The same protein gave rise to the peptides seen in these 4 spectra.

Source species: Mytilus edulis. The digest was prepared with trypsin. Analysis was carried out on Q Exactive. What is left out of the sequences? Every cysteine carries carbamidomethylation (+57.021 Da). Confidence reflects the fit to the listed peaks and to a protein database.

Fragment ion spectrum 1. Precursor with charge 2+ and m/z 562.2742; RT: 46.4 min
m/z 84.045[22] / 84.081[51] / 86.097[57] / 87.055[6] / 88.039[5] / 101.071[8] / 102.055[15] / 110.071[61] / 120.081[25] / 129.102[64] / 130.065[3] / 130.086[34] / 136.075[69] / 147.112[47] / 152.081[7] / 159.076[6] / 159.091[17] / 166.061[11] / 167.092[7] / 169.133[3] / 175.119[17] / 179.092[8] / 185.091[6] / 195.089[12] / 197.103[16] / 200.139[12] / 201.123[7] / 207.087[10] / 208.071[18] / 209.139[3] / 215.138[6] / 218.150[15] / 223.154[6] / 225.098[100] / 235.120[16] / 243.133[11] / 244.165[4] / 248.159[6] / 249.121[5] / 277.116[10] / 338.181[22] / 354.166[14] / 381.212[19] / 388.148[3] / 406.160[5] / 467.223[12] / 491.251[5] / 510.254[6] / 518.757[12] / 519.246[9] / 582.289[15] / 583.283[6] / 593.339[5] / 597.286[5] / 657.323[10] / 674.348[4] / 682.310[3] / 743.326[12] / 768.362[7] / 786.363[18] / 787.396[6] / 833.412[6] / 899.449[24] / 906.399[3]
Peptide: SHIEFEYAK (0.99)
Fragment assignments: 225.10 -> b2, 136.08 -> imm(Y), 129.10 -> y1-H2O, 110.07 -> imm(H), 86.10 -> imm(L/I), 84.08 -> imm(K-NH3), 147.11 -> y1, 130.09 -> y1-NH3, 120.08 -> imm(F), 899.45 -> y7, 84.05 -> imm(E-H2O), 338.18 -> b3, 381.21 -> y3, 786.36 -> y6, 197.10 -> a2, 102.06 -> imm(E), 218.15 -> y2, 518.76 -> y8++, 467.22 -> b4, 200.14 -> y2-H2O, 243.13 -> internal IE, 207.09 -> b2-H2O, 277.12 -> internal EF, 657.32 -> y5, 519.25 -> internal IEFE, 201.12 -> y2-NH3, 215.14 -> internal IE-CO, 510.25 -> y4, 406.16 -> internal EFE, 249.12 -> internal EF-CO, 388.15 -> internal EFE-H2O, 906.40 -> b7

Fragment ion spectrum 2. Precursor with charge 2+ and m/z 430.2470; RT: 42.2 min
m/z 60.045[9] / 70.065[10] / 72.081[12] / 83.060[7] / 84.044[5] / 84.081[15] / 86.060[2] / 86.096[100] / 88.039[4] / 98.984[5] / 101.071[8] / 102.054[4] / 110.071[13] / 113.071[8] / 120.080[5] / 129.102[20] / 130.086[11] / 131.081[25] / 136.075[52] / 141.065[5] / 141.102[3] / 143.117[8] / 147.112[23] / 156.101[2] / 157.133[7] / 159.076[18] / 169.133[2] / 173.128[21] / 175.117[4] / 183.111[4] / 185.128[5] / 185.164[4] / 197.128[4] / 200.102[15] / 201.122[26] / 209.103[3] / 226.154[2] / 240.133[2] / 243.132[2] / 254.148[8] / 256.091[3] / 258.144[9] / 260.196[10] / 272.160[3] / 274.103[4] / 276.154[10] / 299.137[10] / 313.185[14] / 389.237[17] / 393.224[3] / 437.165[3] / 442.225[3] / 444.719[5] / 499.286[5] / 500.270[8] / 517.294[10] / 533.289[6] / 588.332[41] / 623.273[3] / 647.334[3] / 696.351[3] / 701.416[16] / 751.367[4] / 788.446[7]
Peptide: ASLAQLEK (0.99)
Fragment assignments: 86.10 -> imm(L/I), 588.33 -> y5, 201.12 -> internal SL, 131.08 -> a2, 147.11 -> y1, 173.13 -> internal SL-CO, 129.10 -> y1-H2O, 159.08 -> b2, 389.24 -> y3, 701.42 -> y6, 84.08 -> imm(K-NH3), 200.10 -> internal AQ, 313.19 -> internal LAQ, 130.09 -> y1-NH3, 517.29 -> y4, 276.15 -> y2, 258.14 -> y2-H2O, 60.05 -> imm(S), 254.15 -> b3-H2O, 101.07 -> imm(Q), 500.27 -> y4-NH3, 157.13 -> internal LA-CO, 788.45 -> y7, 499.29 -> y4-H2O, 185.13 -> internal LA, 141.07 -> b2-H2O, 84.04 -> imm(E-H2O), 183.11 -> internal SL-H2O, 102.05 -> imm(E), 696.35 -> b7-NH3, 272.16 -> b3, 442.23 -> internal AQLE, 243.13 -> internal LE

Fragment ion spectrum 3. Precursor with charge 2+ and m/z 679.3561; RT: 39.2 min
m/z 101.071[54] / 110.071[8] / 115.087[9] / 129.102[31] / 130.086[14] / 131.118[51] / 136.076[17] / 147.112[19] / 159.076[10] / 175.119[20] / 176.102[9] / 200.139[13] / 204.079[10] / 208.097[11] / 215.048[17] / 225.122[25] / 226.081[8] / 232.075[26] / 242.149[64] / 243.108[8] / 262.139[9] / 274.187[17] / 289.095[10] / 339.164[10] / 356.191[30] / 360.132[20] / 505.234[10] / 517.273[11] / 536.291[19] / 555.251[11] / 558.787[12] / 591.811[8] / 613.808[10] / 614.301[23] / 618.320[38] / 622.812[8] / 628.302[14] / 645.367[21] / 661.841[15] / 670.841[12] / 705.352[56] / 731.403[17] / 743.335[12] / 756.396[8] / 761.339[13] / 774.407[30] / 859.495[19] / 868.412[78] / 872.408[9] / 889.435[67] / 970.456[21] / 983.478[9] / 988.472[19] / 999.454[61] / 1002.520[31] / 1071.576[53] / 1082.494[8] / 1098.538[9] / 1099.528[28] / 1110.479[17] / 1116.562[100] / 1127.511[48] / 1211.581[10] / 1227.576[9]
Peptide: LQNIDENRIDK (0.99)
Fragment assignments: 1116.56 -> y9, 889.44 -> y7, 242.15 -> b2, 101.07 -> imm(Q), 1002.52 -> y8, 129.10 -> y1-H2O, 356.19 -> b3, 774.41 -> y6, 1099.53 -> y9-NH3, 225.12 -> b2-NH3, 614.30 -> y10-NH3++, 645.37 -> y5, 147.11 -> y1, 130.09 -> y1-NH3, 670.84 -> parent-NH3++, 558.79 -> y9++, 339.16 -> b3-NH3, 613.81 -> y10-H2O++, 983.48 -> b8, 872.41 -> y7-NH3, 262.14 -> y2, 756.40 -> y6-H2O, 622.81 -> y10++

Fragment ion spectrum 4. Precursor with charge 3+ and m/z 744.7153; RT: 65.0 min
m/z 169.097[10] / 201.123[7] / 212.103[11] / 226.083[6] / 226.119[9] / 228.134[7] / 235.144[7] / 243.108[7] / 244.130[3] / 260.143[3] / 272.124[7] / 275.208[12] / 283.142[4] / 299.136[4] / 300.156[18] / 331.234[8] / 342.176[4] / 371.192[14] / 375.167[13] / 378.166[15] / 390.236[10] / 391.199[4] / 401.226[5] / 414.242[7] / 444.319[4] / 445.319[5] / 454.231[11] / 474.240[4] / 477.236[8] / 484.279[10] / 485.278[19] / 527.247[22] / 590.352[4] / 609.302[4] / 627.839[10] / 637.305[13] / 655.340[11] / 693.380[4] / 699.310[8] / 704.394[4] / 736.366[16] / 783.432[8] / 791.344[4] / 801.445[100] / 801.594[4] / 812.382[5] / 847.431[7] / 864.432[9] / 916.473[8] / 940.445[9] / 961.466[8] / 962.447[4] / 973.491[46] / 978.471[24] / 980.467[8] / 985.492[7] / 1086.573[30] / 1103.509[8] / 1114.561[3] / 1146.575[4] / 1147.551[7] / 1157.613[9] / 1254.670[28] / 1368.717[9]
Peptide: MKDVYVQNPALGDPNSLDKK (0.99)
Fragment assignments: 801.45 -> y7, 973.49 -> y9, 1086.57 -> y10, 1254.67 -> y12, 978.47 -> b8, 527.25 -> internal PNSLD, 736.37 -> b6, 378.17 -> internal DVY, 375.17 -> b3, 637.31 -> b5, 275.21 -> y2, 454.23 -> internal PALGD, 655.34 -> internal PNSLDK, 212.10 -> internal NP, 627.84 -> y12++, 390.24 -> y3, 169.10 -> internal PA, 1368.72 -> y13, 1157.61 -> y11, 864.43 -> b7, 916.47 -> y8, 477.24 -> internal DVYV, 783.43 -> y7-H2O, 243.11 -> internal QN, 228.13 -> internal VQ, 201.12 -> internal SL, 401.23 -> y7++, 474.24 -> b4, 283.14 -> internal NPA, 391.20 -> internal YVQ, 299.14 -> internal PNS, 1146.58 -> b10, 342.18 -> internal VQN, 590.35 -> y5, 704.39 -> y6, 260.14 -> b2, 244.13 -> internal KD

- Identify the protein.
  FNBP1 (MEDL_18823, A0A8S3R946).

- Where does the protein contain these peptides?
  SHIEFEYAK (36-44), ASLAQLEK (128-135), LQNIDENRIDK (215-225), MKDVYVQNPALGDPNSLDKK (381-400).

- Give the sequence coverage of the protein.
  covered=48; length=572 residues; coverage=8%